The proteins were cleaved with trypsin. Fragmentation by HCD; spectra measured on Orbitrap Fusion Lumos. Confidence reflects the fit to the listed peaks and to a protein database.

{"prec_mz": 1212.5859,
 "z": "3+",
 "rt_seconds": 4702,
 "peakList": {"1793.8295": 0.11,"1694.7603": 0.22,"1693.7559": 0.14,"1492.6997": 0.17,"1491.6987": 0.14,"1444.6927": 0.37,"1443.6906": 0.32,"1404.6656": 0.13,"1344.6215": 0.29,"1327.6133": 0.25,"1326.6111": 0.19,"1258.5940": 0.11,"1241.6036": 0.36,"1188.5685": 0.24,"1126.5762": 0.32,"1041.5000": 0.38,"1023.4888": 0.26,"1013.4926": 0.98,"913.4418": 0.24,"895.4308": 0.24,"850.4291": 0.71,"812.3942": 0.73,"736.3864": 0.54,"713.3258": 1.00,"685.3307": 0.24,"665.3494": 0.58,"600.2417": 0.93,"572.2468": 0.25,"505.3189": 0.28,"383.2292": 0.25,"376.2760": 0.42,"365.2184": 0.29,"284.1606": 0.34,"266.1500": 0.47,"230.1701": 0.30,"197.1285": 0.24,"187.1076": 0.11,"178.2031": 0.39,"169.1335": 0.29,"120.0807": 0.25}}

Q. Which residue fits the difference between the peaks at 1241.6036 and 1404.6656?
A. The peaks are 163.0620 apart, matching tyrosine (Y) with residue mass 163.0633.

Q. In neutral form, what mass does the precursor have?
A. 3634.736 Da, i.e. (m/z − 1.00728) × 3.

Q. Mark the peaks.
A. 120.08 [immonium F], 169.13 [VP-CO internal], 187.11 [SV internal], 197.13 [VP internal], 230.17 [cleaved tag], 266.15 [SVP-H2O internal], 284.16 [SVP internal], 376.28 [y1], 383.23 [SVPV internal], 505.32 [y2], 572.25 [a5], 600.24 [b5], 665.35 [y3], 685.33 [a6], 713.33 [b6], 736.39 [y4], 812.39 [b7], 850.43 [y5], 895.43 [b8-H2O], 913.44 [b8], 1013.49 [y6], 1023.49 [b9-H2O], 1041.50 [b9], 1126.58 [y7], 1188.57 [b10], 1241.60 [y8], 1344.62 [b12-H2O], 1404.67 [y9], 1443.69 [b13-H2O], 1444.69 [b13-H2O 13C], 1491.70 [y10], 1492.70 [y10 13C], 1693.76 [y12], 1694.76 [y12 13C]

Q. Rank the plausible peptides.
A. DAFEHIVTQFSSVPVSVVSDSYDIYNAC[+57.0215]EK[+229.1629] (firm)

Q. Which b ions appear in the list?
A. b5, b6, b7, b8, b9 and b10.

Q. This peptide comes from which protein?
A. Nicotinamide phosphoribosyltransferase (Nampt, Q99KQ4), residues 260 to 289.